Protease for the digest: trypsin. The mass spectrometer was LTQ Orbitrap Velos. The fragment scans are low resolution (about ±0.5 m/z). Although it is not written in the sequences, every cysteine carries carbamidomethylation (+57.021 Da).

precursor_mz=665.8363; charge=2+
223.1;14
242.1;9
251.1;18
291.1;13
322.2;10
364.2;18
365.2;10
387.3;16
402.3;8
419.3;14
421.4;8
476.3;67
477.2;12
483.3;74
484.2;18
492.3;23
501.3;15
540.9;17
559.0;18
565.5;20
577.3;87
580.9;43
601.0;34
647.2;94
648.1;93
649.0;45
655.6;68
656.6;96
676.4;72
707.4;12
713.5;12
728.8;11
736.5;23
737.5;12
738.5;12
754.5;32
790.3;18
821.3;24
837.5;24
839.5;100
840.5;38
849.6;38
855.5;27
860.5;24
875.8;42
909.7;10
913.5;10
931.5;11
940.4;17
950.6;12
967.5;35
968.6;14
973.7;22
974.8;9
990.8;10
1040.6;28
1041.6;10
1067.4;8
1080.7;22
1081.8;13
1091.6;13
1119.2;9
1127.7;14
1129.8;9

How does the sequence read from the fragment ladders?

For precursor m/z 665.8363 and charge 2+: neutral mass 1329.658 Da.

Reading from the C-terminal end, the y series starts at water plus a proton (19.018):
y? 291.1: +272.1 = residues left unassigned
y? 419.3: +128.2 = K/Q
y? 476.3: +57.0 = G
y? 577.3: +101.0 = T
y? 676.4: +99.1 = V
y? 839.5: +163.1 = Y
y? 967.5: +128.0 = K/Q
y? 1080.7: +113.2 = L/I
Whole peptide (MH+) minus the last y ion: 250.0 = a gap (could be H + L/I, or S + Y, in either order)

b series, reading in from the N-terminus, initial value a proton (1.007):
b2 251.1: +250.1 = a gap (could be H + L/I, or S + Y, in either order)
b3 364.2: +113.1 = L/I
b4 492.3: +128.1 = K/Q
b6 754.5: +262.2 = a gap (could be D + F, or D + M(+15.99), or M + M, or V + Y, in either order)
b7 855.5: +101.0 = T
b9 1040.6: +185.1 = a gap (could be A + N, or G + K/Q, in either order)
b10 1127.7: +87.1 = S
Going from the last b ion to the whole peptide (MH+ minus water): 185.0 = a gap (could be A + N, or G + K/Q, in either order)

From these steps alone: {250.1}L(K/Q)YVTG(K/Q)S{185.0}. L stands for leucine or isoleucine, which have the same mass.

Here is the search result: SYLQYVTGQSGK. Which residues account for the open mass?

250.1 Da is SY, whose residues add up to 250.095.
185.0 Da is GK, whose residues add up to 185.116.
The whole peptide comes to 1329.656 Da, against 1329.658 measured.

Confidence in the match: confident
Labelled peaks: 251.1 b2; 291.1 y3; 364.2 b3; 402.3 y4-NH3; 419.3 y4; 476.3 y5; 477.2 y5 iso1; 492.3 b4; 540.9 y10++; 577.3 y6; 656.6 precursor-H2O++; 676.4 y7; 736.5 b6-H2O; 754.5 b6; 837.5 b7-H2O; 839.5 y8; 840.5 y8 iso1; 855.5 b7; 950.6 y9-NH3; 967.5 y9; 968.6 y9 iso1; 1040.6 b9; 1041.6 b9 iso1; 1080.7 y10; 1081.8 y10 iso1; 1127.7 b10